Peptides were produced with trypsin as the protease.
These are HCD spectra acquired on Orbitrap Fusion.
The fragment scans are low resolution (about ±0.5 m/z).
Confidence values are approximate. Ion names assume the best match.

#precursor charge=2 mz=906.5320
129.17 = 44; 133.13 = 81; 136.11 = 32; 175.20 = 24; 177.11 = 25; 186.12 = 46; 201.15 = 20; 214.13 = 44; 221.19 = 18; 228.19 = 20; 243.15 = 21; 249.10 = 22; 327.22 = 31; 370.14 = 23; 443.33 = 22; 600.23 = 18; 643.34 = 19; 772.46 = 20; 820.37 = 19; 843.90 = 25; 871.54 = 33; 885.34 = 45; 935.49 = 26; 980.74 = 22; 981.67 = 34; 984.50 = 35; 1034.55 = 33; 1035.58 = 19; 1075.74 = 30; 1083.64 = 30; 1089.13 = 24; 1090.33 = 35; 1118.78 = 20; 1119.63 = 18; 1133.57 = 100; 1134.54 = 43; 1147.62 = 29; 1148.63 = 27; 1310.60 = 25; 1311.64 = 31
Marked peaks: 643.34: y6 | 772.46: y7 | 871.54: y8 | 984.50: y9 | 1083.64: y10 | 1311.64: y12 | 214.13: b2 | 327.22: b3 | 129.17: y1-H2O | 228.19: y2-H2O | 186.12: a2
Call: NVLSSGK[Carbamyl]VIVEGINLVK
Chance of being right: 90%
Mods: carbamylation on K7
Error: -1.2 ppm
Backbone bonds with an ion: 8 of 16
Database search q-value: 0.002
Precursor neutral mass: 1811.049 Da
Stretches of unproven order: N1-V2, G6-K7, G12-K17